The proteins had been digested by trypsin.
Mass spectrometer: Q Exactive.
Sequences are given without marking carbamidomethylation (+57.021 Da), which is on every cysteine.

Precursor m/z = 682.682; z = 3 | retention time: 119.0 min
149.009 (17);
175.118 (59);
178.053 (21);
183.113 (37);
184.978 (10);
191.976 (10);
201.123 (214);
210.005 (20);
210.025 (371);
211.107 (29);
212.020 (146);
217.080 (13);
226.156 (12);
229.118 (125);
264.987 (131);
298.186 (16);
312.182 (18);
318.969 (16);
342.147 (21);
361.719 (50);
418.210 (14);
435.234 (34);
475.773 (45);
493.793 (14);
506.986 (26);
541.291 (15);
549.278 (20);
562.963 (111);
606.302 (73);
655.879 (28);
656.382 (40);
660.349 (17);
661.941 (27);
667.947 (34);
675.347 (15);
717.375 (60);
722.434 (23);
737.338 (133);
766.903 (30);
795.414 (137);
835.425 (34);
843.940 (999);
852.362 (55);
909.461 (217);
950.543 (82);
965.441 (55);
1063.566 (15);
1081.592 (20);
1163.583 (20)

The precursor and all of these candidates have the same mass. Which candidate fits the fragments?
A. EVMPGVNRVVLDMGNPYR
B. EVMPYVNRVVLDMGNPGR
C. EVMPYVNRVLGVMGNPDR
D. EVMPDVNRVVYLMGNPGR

Best fit: A
Matches (b and y ions) = 17 for A, 5 for B, 5 for C and 5 for D.

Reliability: 99%
Peaks accounted for:
y1: 175.118
y3: 435.234
y4: 549.278
y5: 606.302
y6: 737.338
y7: 852.362
y8: 965.441
y10: 1163.583
y11^2: 660.349
y12^2: 717.375
y13^2: 766.903
y14^2: 795.414
y15^2: 843.940
y15^3: 562.963
y16^2: 909.461
b2: 229.118
b10: 1081.592
b10^2: 541.291
y3-NH3: 418.210
y15-NH3^2: 835.425
b2-H2O: 211.107
b3-H2O: 342.147
b10-H2O: 1063.566
a2: 201.123